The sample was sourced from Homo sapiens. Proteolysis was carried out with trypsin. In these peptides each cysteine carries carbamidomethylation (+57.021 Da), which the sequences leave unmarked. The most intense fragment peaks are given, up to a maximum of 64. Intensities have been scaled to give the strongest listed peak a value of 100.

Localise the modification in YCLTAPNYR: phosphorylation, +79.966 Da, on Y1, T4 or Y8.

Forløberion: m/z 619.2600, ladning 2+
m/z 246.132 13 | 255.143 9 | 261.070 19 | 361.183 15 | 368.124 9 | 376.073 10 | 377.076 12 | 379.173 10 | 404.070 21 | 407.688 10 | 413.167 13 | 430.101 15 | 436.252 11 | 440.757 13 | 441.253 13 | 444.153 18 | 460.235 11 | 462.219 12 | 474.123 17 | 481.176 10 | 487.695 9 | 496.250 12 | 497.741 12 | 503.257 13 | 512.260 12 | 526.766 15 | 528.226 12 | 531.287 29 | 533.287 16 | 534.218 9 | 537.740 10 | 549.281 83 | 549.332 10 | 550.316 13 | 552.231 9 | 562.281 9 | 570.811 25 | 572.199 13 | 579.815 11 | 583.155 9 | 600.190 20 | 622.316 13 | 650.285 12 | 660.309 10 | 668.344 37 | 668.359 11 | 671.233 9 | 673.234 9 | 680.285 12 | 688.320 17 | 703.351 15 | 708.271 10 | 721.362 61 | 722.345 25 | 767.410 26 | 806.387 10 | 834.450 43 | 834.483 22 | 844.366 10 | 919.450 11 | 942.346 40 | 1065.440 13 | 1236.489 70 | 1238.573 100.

b2+ at 404.070, y6+ at 721.362 and y7+ at 834.450 can be matched with the modification on Y1, but not with it on T4. For y4+ at 549.281, y6+ at 721.362 and y7+ at 834.450, Y1 gives a match and placement on Y8 gives none. The site of modification is Y1; the peptide is Y(ph)CLTAPNYR.

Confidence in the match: 98%
Interpreted peaks: y4+ (549.281), y6+ (721.362), y7+ (834.450), b2+ (404.070), b4-H2O+ (600.190), y6-H2O+ (703.351), y6++ (361.183), y8++ (497.741), a2+ (376.073), b5-H2O+ (671.233)